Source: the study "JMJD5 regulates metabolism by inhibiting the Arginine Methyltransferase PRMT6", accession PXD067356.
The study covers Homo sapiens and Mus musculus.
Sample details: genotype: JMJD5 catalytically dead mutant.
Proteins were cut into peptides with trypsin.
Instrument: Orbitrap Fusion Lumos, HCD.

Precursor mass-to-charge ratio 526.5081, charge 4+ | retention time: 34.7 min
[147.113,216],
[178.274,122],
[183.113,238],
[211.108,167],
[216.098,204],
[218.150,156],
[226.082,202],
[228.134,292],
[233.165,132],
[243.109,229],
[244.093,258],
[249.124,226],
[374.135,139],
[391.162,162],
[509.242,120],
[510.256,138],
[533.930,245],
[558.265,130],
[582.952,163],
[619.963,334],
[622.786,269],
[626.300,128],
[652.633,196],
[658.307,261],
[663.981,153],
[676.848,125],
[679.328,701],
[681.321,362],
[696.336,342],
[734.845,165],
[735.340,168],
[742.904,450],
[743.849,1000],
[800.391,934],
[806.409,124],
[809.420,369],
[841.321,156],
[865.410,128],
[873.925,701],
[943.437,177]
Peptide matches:
* LNEFLELERHNNNMMAK - confident, 99%
Calculated monoisotopic mass: 2102.0037 Da | Intensity explained: 61% | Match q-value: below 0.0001 | Source protein: Cytospin-B (SPECC1, Q5M775) | Location: 519-535 | Species: Homo sapiens | Observed mass: 2102.003 Da | Residues the ladder does not order: R9-M15
Matched peaks:
147.113,y1
218.150,y2
558.265,y9 2+
622.786,y10 2+
679.328,y11 2+
743.849,y12 2+
800.391,y13 2+
533.930,y13 3+
873.925,y14 2+
582.952,y14 3+
663.981,y16 3+
228.134,b2
943.437,b15 2+
734.845,y12-H2O 2+
735.340,y12-NH3 2+
865.410,y14-NH3 2+
211.108,b2-NH3
216.098,internal-NE-CO
226.082,internal-NE-H2O
244.093,internal-NE
391.162,internal-NEF